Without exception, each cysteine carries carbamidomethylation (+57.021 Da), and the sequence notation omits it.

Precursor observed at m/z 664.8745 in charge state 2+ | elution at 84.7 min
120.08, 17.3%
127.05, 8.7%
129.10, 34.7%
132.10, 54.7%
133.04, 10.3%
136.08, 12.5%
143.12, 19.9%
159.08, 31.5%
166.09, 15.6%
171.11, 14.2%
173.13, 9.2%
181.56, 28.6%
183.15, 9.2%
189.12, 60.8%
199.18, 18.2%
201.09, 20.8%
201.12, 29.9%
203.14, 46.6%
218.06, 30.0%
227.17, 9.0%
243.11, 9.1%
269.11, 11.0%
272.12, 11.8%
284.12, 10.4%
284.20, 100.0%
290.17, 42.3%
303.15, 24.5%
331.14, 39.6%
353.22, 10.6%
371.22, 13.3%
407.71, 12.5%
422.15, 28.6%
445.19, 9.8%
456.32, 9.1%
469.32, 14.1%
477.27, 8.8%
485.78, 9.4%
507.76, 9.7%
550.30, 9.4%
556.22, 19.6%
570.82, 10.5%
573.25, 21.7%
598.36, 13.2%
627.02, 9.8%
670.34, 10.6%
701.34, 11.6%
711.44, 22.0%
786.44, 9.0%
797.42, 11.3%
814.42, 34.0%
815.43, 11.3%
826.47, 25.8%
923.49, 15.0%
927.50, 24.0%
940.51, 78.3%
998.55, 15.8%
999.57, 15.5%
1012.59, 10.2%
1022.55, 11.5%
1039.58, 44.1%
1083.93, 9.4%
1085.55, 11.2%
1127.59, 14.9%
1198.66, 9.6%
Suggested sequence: KLQVELDNVTGL
Confidence in the match: 99%
Elemental formula: C58H101N15O20; Calculated mass: 1327.7347 Da; Precursor error: -0.2 ppm; Explained intensity: 32%; Bond coverage: 8 of 11; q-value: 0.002; Termini: one end was not made by the enzyme
Peak annotations: 132.10: y1, 189.12: y2, 290.17: y3, 469.32: b4, 598.36: b5, 711.44: b6, 826.47: b7, 940.51: b8, 1039.58: b9, 570.82: b10^2, 171.11: y2-H2O, 371.22: y4-H2O, 353.22: b3-NH3, 923.49: b8-NH3, 1022.55: b9-NH3

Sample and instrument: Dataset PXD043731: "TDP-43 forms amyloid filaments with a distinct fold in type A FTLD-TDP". Derived from Homo sapiens. The sample was digested using chymotrypsin. Spectra were recorded on Orbitrap Eclipse using HCD fragmentation.